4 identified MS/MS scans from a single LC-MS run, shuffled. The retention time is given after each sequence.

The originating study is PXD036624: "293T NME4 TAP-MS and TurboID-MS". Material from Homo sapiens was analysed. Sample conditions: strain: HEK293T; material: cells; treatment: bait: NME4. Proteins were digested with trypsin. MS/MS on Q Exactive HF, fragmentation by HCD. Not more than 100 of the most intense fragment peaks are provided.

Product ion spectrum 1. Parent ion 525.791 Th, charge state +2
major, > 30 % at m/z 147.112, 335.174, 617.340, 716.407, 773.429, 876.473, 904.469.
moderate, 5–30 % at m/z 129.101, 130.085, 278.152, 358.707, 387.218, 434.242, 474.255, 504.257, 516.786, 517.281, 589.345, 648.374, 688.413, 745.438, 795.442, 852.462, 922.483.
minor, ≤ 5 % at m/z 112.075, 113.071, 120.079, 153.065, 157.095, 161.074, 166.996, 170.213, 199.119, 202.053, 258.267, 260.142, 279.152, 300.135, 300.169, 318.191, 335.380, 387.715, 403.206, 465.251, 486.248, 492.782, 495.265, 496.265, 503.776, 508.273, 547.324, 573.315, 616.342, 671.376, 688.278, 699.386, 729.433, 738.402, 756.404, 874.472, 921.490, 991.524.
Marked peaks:
m/z 120.08: imm. F
m/z 129.10: y1-H2O
m/z 130.09: y1-NH3
m/z 147.11: y1
m/z 157.10: VG internal
m/z 199.12: b1
m/z 260.14: y2-H2O
m/z 278.15: y2
m/z 300.17: b5-H2O 2+
m/z 335.17: y3
m/z 358.71: b6 2+
m/z 387.22: b7 2+
m/z 403.21: b3
m/z 434.24: y4
m/z 486.25: b4-H2O
m/z 504.26: b4
m/z 516.79: precursor-H2O 2+
m/z 517.28: precursor-NH3 2+
m/z 547.32: y5
m/z 589.35: a5
m/z 617.34: b5
m/z 648.37: y6
m/z 688.41: a6
m/z 699.39: b6-NH3
m/z 716.41: b6
m/z 745.44: a7
m/z 756.40: b7-NH3
m/z 773.43: b7
m/z 795.44: y7
m/z 852.46: y8
m/z 876.47: a8
m/z 904.47: b8
Call: (+42.01)-RGFTLVGMK
Posterior probability: 85%
Lower-ranked matches: -
Recorded at 49.1 min

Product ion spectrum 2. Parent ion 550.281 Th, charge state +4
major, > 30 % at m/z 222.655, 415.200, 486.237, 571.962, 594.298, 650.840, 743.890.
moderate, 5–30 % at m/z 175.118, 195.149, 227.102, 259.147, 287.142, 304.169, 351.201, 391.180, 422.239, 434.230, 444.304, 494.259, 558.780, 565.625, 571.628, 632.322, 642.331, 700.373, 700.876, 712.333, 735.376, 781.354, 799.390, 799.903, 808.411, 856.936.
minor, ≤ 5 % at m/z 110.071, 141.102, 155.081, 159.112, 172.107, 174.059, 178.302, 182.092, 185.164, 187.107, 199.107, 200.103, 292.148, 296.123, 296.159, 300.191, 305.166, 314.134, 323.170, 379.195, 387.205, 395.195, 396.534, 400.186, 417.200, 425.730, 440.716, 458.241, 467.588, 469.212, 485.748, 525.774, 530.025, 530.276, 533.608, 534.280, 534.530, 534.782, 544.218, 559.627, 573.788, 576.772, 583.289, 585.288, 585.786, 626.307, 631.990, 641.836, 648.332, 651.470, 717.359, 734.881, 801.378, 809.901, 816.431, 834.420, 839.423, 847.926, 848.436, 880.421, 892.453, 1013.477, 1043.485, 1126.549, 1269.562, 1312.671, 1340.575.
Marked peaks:
m/z 110.07: imm. H
m/z 159.11: SV-CO internal
m/z 172.11: QA-CO internal
m/z 174.06: b1
m/z 175.12: y1
m/z 187.11: SV internal
m/z 199.11: PE-CO internal
m/z 200.10: QA internal
m/z 222.66: y3 2+
m/z 227.10: PE internal
m/z 259.15: a2
m/z 287.14: b2
m/z 296.12: PES-H2O internal
m/z 300.19: SVL internal
m/z 314.13: PES internal
m/z 351.20: b3-CH4SO
m/z 387.21: a3
m/z 396.53: y9 3+
m/z 415.20: b3
m/z 422.24: b4-CH4SO
m/z 425.73: y6 2+
m/z 434.23: y10 3+
m/z 444.30: y3
m/z 458.24: a4
m/z 469.21: b4-NH3
m/z 485.75: y7-NH3 2+
m/z 486.24: b4
m/z 494.26: y7 2+
m/z 534.28: precursor-CH4SO 4+
m/z 534.53: precursor-CH4SO 4+ isotope
m/z 534.78: precursor-CH4SO 4+ 2nd isotope
m/z 558.78: y8 2+
m/z 571.63: y14 3+
m/z 571.96: y14 3+ isotope
m/z 583.29: b5
m/z 585.29: y9-H2O 2+
m/z 585.79: y9-NH3 2+
m/z 594.30: y9 2+
m/z 641.84: y10-H2O 2+
m/z 642.33: y10-NH3 2+
m/z 648.33: b6-CH4SO
m/z 650.84: y10 2+
m/z 700.37: y11 2+
m/z 700.88: y11 2+ isotope
m/z 712.33: b6
m/z 734.88: y12-H2O 2+
m/z 735.38: y12-NH3 2+
m/z 743.89: y12 2+
m/z 781.35: b7-H2O
m/z 799.90: y13-NH3 2+
m/z 808.41: y13 2+
m/z 847.93: y14-H2O 2+
m/z 856.94: y14 2+
m/z 880.42: b8-H2O
m/z 892.45: y15 2+
Call: (+26.02)-M(+15.99)LQAPESVLAEHYQDLRR
Posterior probability: 90%
Lower-ranked matches: -
Recorded at 58.4 min

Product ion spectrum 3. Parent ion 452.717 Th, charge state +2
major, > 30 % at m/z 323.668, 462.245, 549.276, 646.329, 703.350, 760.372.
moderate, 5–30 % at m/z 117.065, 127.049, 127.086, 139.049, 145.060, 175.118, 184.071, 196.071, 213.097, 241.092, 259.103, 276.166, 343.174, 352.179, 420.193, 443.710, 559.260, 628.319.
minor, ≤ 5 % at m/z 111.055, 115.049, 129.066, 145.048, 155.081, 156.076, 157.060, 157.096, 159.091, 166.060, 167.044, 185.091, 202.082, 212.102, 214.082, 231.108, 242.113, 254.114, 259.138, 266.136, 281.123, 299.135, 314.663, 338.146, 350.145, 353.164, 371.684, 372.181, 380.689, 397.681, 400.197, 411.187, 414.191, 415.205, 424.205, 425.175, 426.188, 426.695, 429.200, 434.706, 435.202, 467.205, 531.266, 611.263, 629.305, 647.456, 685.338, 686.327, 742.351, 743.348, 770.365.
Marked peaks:
m/z 115.05: GG internal
m/z 117.07: a2
m/z 127.05: b2-H2O
m/z 127.09: GP-CO internal
m/z 145.06: b2
m/z 155.08: GP internal
m/z 157.10: PS-CO internal
m/z 159.09: imm. W
m/z 175.12: y1
m/z 184.07: b3-H2O
m/z 185.09: PS internal
m/z 202.08: b3
m/z 212.10: GGP internal
m/z 231.11: a4
m/z 241.09: b4-H2O
m/z 242.11: GPS internal
m/z 259.10: b4
m/z 259.14: y2-NH3
m/z 266.14: y4-H2O 2+
m/z 276.17: y2
m/z 299.14: SGGP internal
m/z 314.66: y5-H2O 2+
m/z 323.67: y5 2+
m/z 338.15: b5-H2O
m/z 343.17: y6-H2O 2+
m/z 352.18: y6 2+
m/z 371.68: y7-H2O 2+
m/z 380.69: y7 2+
m/z 415.21: y8-H2O 2+
m/z 424.21: y8 2+
m/z 425.18: b6-H2O
m/z 443.71: precursor-H2O 2+
m/z 462.25: y3
m/z 531.27: y4-H2O
m/z 549.28: y4
m/z 628.32: y5-H2O
m/z 629.31: y5-NH3
m/z 646.33: y5
m/z 685.34: y6-H2O
m/z 686.33: y6-NH3
m/z 703.35: y6
m/z 743.35: y7-NH3
m/z 760.37: y7
Call: GSGGPSWTR
Posterior probability: 99%
Lower-ranked matches: -
Recorded at 23.2 min

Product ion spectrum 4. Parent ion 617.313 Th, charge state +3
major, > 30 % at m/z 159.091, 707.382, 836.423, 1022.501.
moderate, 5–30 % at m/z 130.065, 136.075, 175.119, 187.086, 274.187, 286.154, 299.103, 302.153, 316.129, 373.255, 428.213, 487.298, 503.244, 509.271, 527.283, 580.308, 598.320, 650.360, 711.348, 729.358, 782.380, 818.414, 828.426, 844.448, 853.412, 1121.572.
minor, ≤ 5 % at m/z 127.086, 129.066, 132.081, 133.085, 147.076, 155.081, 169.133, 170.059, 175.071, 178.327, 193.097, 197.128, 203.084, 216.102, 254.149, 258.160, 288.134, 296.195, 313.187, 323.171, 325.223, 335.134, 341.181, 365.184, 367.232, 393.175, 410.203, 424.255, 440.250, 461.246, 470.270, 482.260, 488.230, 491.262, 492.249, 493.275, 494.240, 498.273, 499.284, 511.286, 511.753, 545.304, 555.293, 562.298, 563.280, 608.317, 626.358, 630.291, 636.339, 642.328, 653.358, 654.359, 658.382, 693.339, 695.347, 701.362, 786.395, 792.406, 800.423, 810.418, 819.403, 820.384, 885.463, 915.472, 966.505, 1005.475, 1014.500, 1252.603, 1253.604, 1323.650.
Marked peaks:
m/z 127.09: GP-CO internal
m/z 136.08: imm. Y
m/z 147.08: a2
m/z 155.08: GP internal
m/z 159.09: imm. W
m/z 169.13: PV-CO internal
m/z 175.07: b2
m/z 175.12: y1
m/z 197.13: PV internal
m/z 203.08: AM internal
m/z 254.15: GPV internal
m/z 258.16: VW-CO internal
m/z 274.19: y2
m/z 286.15: VW internal
m/z 288.13: WE-CO internal
m/z 296.20: PVV internal
m/z 302.15: VAM internal
m/z 313.19: NVV internal
m/z 316.13: WE internal
m/z 335.13: GYN internal
m/z 341.18: SGPV internal
m/z 367.23: PVVA internal
m/z 373.26: y3
m/z 410.20: b5-H2O
m/z 428.21: b5
m/z 470.27: y4-NH3
m/z 487.30: y4
m/z 488.23: AMVW internal
m/z 498.27: PVVAM internal
m/z 499.28: a6
m/z 503.24: y8-NH3 2+
m/z 509.27: b6-H2O
m/z 511.75: y8 2+
m/z 527.28: b6
m/z 580.31: b7-H2O
m/z 598.32: b7
m/z 650.36: y5
m/z 701.36: a8
m/z 707.38: y6
m/z 711.35: b8-H2O
m/z 729.36: b8
m/z 810.42: b9-H2O
m/z 818.41: y7-H2O
m/z 819.40: y7-NH3
m/z 828.43: b9
m/z 836.42: y7
m/z 1005.48: y8-NH3
m/z 1014.50: b10
m/z 1022.50: y8
m/z 1121.57: y9
m/z 1252.60: y10
m/z 1253.60: y10 isotope
m/z 1323.65: y11
Call: SSGPVVAMVWEGYNVVR
Posterior probability: 99%
Lower-ranked matches: -
Recorded at 63.4 min